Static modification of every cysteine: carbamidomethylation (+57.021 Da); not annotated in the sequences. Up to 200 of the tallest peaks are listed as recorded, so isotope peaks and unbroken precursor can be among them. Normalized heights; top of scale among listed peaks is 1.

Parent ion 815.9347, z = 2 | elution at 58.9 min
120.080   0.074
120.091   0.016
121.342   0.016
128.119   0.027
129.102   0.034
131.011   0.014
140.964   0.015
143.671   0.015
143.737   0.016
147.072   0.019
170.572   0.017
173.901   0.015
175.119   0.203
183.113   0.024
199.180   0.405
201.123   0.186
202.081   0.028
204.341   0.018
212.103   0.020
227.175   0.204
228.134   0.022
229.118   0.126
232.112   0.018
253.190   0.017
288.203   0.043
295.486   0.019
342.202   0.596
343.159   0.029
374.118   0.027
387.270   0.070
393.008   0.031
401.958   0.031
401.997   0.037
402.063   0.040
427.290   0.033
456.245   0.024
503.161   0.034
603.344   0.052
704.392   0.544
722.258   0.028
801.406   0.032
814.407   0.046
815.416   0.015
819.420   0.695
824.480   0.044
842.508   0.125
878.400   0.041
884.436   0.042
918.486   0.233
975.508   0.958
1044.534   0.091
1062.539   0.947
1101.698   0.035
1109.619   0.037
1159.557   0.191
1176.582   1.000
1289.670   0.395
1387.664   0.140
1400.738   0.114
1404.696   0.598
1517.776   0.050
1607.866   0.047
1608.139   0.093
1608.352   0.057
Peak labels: y1 = 175.119; a2 = 199.180; internal-LD-CO = 201.123; internal-NS = 202.081; b2 = 227.175; internal-LN = 228.134; internal-LD = 229.118; y2 = 288.203; b3 = 342.202; internal-DLN = 343.159; y3 = 387.270; internal-LDLN = 456.245; y5 = 603.344; y6 = 704.392; y7-H2O = 801.406; y7 = 819.420; y8 = 918.486; y9 = 975.508; y10-H2O = 1044.534; y10 = 1062.539; y11-NH3 = 1159.557; y11 = 1176.582; y12 = 1289.670; y13-NH3 = 1387.664; y13 = 1404.696; y14 = 1517.776
Candidates:
- ILDLNSGVDTSEVIR - 99%
PTMs: none
Monoisotopic mass: 1629.8574 Da
Error: -1.5 ppm
Matched intensity: 85%
Bonds covered: 13 of 14
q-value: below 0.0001
Protein match: phosphorylase kinase (G4V683)
Organism: Schistosoma mansoni
Residues whose order the peaks leave open: S11-E12

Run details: This one is from Schistosoma mansoni. Experimental condition: material: esophageal fragment of adult worm; time: adult, 45 days after mouse infection. Protein digestion was performed with trypsin. Recorded on Q Exactive HF.